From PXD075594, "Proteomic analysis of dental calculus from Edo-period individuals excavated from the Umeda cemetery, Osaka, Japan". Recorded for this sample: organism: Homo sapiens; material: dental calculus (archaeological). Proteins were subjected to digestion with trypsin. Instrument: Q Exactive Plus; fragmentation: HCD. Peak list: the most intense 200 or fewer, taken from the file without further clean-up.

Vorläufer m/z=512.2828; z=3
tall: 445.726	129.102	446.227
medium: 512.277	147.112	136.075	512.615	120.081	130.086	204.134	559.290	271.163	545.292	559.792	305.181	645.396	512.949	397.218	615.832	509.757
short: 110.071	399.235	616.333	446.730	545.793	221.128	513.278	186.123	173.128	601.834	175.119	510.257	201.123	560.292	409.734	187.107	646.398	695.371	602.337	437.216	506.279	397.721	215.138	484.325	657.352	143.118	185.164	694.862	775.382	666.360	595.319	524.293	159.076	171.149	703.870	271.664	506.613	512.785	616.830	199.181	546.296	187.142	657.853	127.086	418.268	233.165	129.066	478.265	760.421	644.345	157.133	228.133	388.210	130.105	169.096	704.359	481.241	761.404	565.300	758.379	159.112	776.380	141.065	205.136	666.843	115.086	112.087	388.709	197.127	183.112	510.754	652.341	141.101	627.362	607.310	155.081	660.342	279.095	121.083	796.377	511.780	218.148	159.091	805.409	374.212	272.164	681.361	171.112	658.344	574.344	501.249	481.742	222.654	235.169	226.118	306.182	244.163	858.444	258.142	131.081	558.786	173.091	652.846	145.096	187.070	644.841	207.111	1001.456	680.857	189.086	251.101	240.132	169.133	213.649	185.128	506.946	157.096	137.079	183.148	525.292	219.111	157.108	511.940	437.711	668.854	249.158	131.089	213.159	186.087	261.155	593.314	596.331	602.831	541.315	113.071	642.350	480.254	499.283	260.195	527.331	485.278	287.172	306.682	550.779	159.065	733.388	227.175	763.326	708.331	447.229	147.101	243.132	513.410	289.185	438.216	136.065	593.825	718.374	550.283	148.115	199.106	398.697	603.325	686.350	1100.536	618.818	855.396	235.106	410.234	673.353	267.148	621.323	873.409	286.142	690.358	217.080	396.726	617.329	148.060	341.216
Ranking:
* RLRN[+0.9840]AYDAGVLTGK [high, 98%]
Mods: deamidation on N4
Formula: C66H111N21O21
Theoretical neutral mass: 1533.8263 Da
Share of listed intensity explained: 57%
Cleavages seen: 10 of 13
Precursor neutral mass: 1533.827 Da
Order taken from the database: R1-R3, A5-Y6
Labelled peaks: 112.087 is immonium R-NH3, 127.086 is b2-NH3^2, 129.066 is internal AG, 129.102 is y1-H2O, 130.086 is y1-NH3, 130.105 is y1-H2O+i, 131.081 is internal TG-CO, 131.089 is y1-NH3+i, 136.075 is immonium Y, 137.079 is immonium Y+i, 141.065 is internal TG-H2O, 147.112 is y1, 148.115 is y1+i, 157.096 is internal GV, 159.076 is internal TG, 185.164 is internal VL-CO, 186.123 is y2-H2O, 187.070 is internal N[+0.9840]A, 187.107 is y2-NH3, 187.142 is internal LT-CO, 197.127 is internal LT-H2O, 201.123 is y4-NH3^2, 204.134 is y2, 205.136 is y2+i, 207.111 is internal AY-CO, 213.159 is internal VL, 213.649 is b3^2, 215.138 is internal LT, 228.133 is internal AGV, 235.106 is internal AY, 251.101 is internal YD-CO, 271.163 is b4^2, 271.664 is b4^2+i, 272.164 is b4^2+2i, 279.095 is internal YD, 287.172 is y3-H2O, 305.181 is y3, 306.182 is y3+i, 341.216 is internal AGVL, 388.210 is b6^2, 388.709 is b6^2+i, 418.268 is y4, 437.216 is b7-NH3^2, 445.726 is b7^2, 446.227 is b7^2+i, 446.730 is b7^2+2i, 447.229 is b7^2+3i, 481.241 is b8^2, 481.742 is b8^2+i, 501.249 is b9-NH3^2, 506.279 is precursor-H2O^3, 506.613 is precursor-H2O^3+i, 506.946 is precursor-H2O^3+2i, 509.757 is b9^2, 510.257 is b9^2+i, 510.754 is b9^2+2i, 524.293 is b4-NH3, 525.292 is b4-NH3+i, 541.315 is b4, 550.283 is b10-H2O^2, 550.779 is b10-NH3^2, 559.290 is b10^2, 559.792 is b10^2+i, 560.292 is b10^2+2i, 615.832 is b11^2, 616.333 is b11^2+i, 616.830 is b11^2+2i, 617.329 is b11^2+3i, 645.396 is y7, 646.398 is y7+i, 657.352 is b12-H2O^2, 657.853 is b12-H2O^2+i, 666.360 is b12^2, 680.857 is y13-H2O^2, 681.361 is y13-NH3^2, 686.350 is b13-NH3^2, 694.862 is b13^2, 760.421 is y8, 873.409 is b7-NH3, 1100.536 is b10-NH3